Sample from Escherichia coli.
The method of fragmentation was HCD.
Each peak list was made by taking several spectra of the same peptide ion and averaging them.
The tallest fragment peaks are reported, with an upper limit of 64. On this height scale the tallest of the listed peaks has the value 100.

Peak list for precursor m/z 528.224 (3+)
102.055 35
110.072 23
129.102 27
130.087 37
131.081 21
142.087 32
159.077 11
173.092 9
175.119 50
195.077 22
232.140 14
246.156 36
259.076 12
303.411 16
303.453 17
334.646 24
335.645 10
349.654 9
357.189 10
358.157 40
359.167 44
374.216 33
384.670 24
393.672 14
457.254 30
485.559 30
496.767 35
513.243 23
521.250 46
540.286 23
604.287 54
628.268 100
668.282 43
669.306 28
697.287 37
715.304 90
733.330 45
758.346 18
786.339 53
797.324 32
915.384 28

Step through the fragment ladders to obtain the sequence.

In neutral form, the 3+ precursor at m/z 528.224 has a mass of 1581.650 Da.

Reading from the C-terminal end, the y series starts at water plus a proton (19.018):
y1 175.119: +156.101 = R
y2 246.156: +71.037 = A
y3 374.216: +128.060 = Q
y4 521.250: +147.034 = M(+15.99)
y5 668.282: +147.032 = M(+15.99)
y6 797.324: +129.042 = E
Remaining mass between the last y ion and MH+: 785.33 = a gap that this step does not resolve

Start at 1.007 (a proton) and follow the b series from the N-terminus:
b? 359.167: +358.160 = a gap that this step does not resolve
b? 513.243: +154.076 = tentatively G + P, order unknown
b? 628.268: +115.025 = D
b? 715.304: +87.036 = S
b? 786.339: +71.035 = A
b? 915.384: +129.045 = E

Putting the steps together: <358.160><154.076>DSAEM(ox)M(ox)QAR. This is not a full sequence.

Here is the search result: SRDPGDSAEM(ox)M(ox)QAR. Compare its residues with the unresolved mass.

SRD accounts for the 358.160 gap (calc. 358.160).
PG accounts for the 154.076 gap (calc. 154.074).
Calculated mass 1581.651 Da; observed 1581.650 Da.

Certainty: 99%
Peaks accounted for:
628.268  b6
715.304  b7
604.287  y5-CH4SO
786.339  b8
175.119  y1
521.250  y4
733.330  y6-CH4SO
359.167  b3
668.282  y5
358.157  b7^2
697.287  b7-H2O
246.156  y2
102.055  imm E
374.216  y3
797.324  y6
457.254  y4-CH4SO
915.384  b9
334.646  y5^2
384.670  b8-H2O^2
513.243  b5
131.081  internal-SA-CO
758.346  a8
393.672  b8^2
159.077  internal-SA
357.189  y3-NH3